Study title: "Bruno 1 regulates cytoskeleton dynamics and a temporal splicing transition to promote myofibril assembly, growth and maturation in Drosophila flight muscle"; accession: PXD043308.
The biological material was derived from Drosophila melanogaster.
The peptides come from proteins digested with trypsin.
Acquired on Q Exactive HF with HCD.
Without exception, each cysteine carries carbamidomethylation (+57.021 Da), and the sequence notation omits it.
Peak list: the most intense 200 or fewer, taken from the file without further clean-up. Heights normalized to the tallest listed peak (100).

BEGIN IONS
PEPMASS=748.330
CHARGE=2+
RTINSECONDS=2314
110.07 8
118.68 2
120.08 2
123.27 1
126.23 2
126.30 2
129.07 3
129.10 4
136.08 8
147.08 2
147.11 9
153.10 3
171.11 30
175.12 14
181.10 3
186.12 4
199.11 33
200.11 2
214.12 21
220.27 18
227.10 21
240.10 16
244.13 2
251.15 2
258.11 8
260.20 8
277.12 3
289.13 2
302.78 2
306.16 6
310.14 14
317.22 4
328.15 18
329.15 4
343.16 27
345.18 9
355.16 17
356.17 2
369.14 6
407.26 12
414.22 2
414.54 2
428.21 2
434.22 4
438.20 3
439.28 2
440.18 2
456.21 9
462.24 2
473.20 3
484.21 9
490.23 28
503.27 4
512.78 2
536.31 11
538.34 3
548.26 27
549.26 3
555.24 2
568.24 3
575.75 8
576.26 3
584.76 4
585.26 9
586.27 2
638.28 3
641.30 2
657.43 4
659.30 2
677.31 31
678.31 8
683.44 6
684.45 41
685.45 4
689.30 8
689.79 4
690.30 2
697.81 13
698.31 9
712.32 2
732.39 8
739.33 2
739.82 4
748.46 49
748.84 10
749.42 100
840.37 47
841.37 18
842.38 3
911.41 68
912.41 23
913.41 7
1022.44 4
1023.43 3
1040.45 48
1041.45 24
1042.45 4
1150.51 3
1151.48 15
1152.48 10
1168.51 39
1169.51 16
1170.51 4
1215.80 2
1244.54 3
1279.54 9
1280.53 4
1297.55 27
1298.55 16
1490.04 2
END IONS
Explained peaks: 175.12: y_1 +R; 306.16: y_2 +M; 434.22: y_3 +Q; 548.26: y_4 +N; 677.31: y_5 +E; 840.37: y_6 +Y; 911.41: y_7 +A; 1040.45: y_8 +E; 1168.51: y_9 +Q; 584.76: y_9++; 1297.55: y_10 +E; 697.81: y_11++ +P; 199.11: b_2 +TP; 328.15: b_3 +E; 456.21: b_4 +Q; 585.26: b_5 +E; 289.13: y_2-NH3; 659.30: y_5-H2O; 1022.44: y_8-H2O; 1023.43: y_8-NH3; 1151.48: y_9-NH3; 575.75: y_9-H2O++; 1279.54: y_10-H2O; 689.30: y_11-NH3++; 181.10: b_2-H2O; 310.14: b_3-H2O; 438.20: b_4-H2O; 638.28: b_6-H2O; 171.11: a_2; 428.21: a_4; 739.33: precursor-H2O++; 739.82: precursor-NH3++; 227.10: int(PE); 240.10: int(EQ-H2O); 258.11: int(EQ); 355.16: int(PEQ); 484.21: int(PEQE); 555.24: int(PEQEA); 136.08: imm. Y; 200.11: b_2 iso1; 329.15: b_3 iso1; 356.17: int(PEQ) iso1; 549.26: y_4 iso1; 576.26: y_9-H2O++ iso1; 678.31: y_5 iso1; 698.31: y_11++ iso1; 841.37: y_6 iso1; 842.38: y_6 iso2; 912.41: y_7 iso1; 913.41: y_7 iso2; 1041.45: y_8 iso1; 1042.45: y_8 iso2; 1152.48: y_9-NH3 iso1; 1169.51: y_9 iso1; 1170.51: y_9 iso2; 1298.55: y_10 iso1
Best match: TPEQEAYENQMR - 0.99
Elemental formula: C61H94N18O24S; Theoretical neutral mass: 1494.6409 Da; Matched intensity: 61%; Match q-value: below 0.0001; Protein: glycogenin glucosyltransferase (Gyg, A0A0B4LFW5); Protein positions: 515-526; Taxon: Drosophila melanogaster